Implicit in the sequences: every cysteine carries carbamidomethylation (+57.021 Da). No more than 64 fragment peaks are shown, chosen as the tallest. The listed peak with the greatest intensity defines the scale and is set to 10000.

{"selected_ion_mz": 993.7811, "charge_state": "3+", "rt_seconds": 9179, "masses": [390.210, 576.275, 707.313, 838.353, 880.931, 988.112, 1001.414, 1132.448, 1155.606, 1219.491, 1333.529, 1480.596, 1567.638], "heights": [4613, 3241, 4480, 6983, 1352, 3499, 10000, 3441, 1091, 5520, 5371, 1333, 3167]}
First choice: VIDREGKEVEQESFNSMYMMADSGAR - 90%
Formula: C123H195N35O45S3
Error: +0.2 ppm
Matched intensity: 100%
Bonds covered: 11 of 25
Protein: DNA-directed RNA polymerase subunit beta' (rpoC, Q88QP1)
Residues: 706-731
Precursor neutral mass: 2978.321 Da
Ions assigned: 390.210 = y4, 576.275 = y6, 707.313 = y7, 838.353 = y8, 880.931 = b15^2, 988.112 = precursor-NH3^3, 1001.414 = y9, 1132.448 = y10, 1155.606 = b10, 1219.491 = y11, 1333.529 = y12, 1480.596 = y13, 1567.638 = y14

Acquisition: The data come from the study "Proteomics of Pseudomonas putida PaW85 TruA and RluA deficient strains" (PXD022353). This one is from Pseudomonas putida KT2440. Sample conditions: strain: PaW85 (KT2440 isogenic); material: whole cells; genotype: truA deletion; medium: M9 glucose + casamino acids; time: mid-log phase. Peptides were generated by digestion with trypsin. Analysis was carried out on LTQ Orbitrap XL.